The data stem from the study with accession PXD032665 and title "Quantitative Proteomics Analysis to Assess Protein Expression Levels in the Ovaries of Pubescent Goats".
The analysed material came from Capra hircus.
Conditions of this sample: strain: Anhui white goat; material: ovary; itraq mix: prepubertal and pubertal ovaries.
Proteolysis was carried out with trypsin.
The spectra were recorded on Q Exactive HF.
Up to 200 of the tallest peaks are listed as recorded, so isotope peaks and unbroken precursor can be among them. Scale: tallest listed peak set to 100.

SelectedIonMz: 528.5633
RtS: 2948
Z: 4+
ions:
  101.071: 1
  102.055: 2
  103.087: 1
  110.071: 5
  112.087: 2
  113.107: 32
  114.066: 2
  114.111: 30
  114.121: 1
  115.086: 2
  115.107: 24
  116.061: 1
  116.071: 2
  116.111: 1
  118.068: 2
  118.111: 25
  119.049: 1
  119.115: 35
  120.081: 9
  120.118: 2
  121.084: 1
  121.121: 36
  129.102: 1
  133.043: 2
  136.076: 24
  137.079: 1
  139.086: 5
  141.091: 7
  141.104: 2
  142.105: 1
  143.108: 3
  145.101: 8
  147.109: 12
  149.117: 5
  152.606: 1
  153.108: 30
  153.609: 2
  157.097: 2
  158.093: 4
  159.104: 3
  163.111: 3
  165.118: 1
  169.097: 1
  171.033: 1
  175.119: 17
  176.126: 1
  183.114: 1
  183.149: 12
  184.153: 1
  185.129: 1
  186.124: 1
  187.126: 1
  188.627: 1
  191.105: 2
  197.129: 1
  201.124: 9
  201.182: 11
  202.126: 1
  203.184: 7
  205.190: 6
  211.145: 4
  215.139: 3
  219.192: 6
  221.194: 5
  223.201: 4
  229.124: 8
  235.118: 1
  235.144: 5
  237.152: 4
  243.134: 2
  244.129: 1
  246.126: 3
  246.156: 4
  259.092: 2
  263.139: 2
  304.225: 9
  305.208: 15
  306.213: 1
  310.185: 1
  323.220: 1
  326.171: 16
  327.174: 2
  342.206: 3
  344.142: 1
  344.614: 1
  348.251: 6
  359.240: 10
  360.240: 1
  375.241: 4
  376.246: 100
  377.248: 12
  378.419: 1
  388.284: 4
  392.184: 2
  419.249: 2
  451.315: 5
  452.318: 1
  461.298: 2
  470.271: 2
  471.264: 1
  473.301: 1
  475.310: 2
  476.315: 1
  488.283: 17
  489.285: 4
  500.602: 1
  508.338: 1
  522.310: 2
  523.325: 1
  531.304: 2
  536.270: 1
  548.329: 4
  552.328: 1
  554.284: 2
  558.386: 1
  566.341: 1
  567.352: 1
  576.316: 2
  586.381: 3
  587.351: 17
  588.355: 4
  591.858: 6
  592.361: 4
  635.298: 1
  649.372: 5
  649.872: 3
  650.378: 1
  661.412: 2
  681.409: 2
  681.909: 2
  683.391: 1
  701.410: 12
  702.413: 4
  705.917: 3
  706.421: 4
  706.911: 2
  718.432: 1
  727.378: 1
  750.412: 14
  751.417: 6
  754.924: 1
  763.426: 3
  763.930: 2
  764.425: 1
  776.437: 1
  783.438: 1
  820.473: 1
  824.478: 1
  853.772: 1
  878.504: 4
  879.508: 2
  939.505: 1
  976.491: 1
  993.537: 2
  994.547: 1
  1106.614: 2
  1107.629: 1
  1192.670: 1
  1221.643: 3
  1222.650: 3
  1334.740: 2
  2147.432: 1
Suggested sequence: (+304.21)-APLDLDK(+304.21)YVEIAR
Assignment confidence: near certain, 99%
Modified residues: an iTRAQ 8-plex tag on the N-terminus and an iTRAQ 8-plex tag on K7; Precursor mass error: -0.3 ppm; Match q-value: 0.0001; Order taken from the database: none
Assignments:
376.25 → b1
121.12 → tag reporter
119.12 → tag reporter
113.11 → tag reporter
114.11 → tag reporter
118.11 → tag reporter
115.11 → tag reporter
136.08 → immonium Y
175.12 → y1
488.28 → y4
587.35 → y5
326.17 → int PLD
750.41 → y6
377.25 → b1 M+1
183.15 → int PL-28
701.41 → b4
359.24 → y3
229.12 → y2-17
348.25 → a1
751.42 → y6 M+1
591.86 → y7^2
649.37 → y8^2
235.14 → int YV-28
592.36 → y7^2 M+1
588.36 → y5 M+1
246.16 → y2
702.41 → b4 M+1
548.33 → int DK(+304.21)
489.29 → y4 M+1
158.09 → y1-17
706.42 → y9^2 M+1
211.15 → int PL
342.21 → y3-17
649.87 → y8^2 M+1
215.14 → int EI-28
705.92 → y9^2
763.43 → y10^2
586.38 → b3
470.27 → y4-18
263.14 → int YV
554.28 → int PLDLD
763.93 → y10^2 M+1
102.06 → immonium E
327.17 → int PLD M+1
681.41 → b7^2
681.91 → b7^2 M+1
112.09 → immonium R-17
243.13 → int EI
120.12 → tag reporter
661.41 → int LDK(+304.21)
114.12 → tag reporter
473.30 → b2
650.38 → y8^2 M+2
683.39 → b4-18
185.13 → int IA
360.24 → y3 M+1
471.26 → y4-17
137.08 → immonium Y M+1
764.43 → y10^2 M+2
184.15 → int PL-28 M+1
754.92 → y10-17^2
116.11 → tag reporter
344.14 → int DLD
558.39 → a3
824.48 → int LDK(+304.21)Y